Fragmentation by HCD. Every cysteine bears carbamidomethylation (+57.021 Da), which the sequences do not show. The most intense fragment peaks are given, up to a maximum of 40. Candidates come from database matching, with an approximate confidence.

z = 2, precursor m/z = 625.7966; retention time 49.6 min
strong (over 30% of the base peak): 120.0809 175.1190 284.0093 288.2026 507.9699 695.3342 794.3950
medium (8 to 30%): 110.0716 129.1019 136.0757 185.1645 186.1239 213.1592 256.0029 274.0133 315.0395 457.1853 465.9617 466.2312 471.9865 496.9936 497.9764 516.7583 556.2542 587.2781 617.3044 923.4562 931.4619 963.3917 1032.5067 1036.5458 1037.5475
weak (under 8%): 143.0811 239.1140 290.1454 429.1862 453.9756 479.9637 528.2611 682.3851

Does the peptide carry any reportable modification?
No, none to report.

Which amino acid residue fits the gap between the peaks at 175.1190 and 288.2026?
The two peaks differ by 113.0836; this matches leucine or isoleucine (L/I), residue mass 113.0841.

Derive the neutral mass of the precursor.
Mass (neutral) 1249.579 Da, computed as (m/z − 1.00728) × 2.

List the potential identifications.
SMTHVYEDLR
Confidence: very high

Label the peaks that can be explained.
y1: 175.1190
y2: 288.2026
y5: 695.3342
y7: 931.4619
y7^2: 466.2312
y8: 1032.5067
y8^2: 516.7583
b4: 457.1853
b5: 556.2542
b8: 963.3917
a5: 528.2611
int. TH: 239.1140
imm H: 110.0716
imm Y: 136.0757

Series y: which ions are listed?
y1, y2, y5, y7 and y8.

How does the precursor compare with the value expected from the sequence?
The mass error is +2.0 ppm, as the calculated m/z is 625.7953.